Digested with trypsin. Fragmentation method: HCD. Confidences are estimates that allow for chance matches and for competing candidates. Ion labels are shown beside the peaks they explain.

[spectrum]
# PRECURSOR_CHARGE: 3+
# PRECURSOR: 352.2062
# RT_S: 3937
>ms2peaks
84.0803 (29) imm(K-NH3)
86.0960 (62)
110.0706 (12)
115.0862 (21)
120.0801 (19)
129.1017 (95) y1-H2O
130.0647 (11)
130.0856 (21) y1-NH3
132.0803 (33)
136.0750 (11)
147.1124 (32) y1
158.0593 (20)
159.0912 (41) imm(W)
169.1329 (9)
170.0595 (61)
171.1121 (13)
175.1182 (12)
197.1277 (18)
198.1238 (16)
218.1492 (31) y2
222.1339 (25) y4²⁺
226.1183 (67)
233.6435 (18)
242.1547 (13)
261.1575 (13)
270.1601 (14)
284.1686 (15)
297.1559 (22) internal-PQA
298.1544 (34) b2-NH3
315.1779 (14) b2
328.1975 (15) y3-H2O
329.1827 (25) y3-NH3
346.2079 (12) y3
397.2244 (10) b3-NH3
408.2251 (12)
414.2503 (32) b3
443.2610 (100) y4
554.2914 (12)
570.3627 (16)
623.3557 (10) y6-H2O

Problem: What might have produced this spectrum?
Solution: WKVPTPQAK
Reliability: almost certain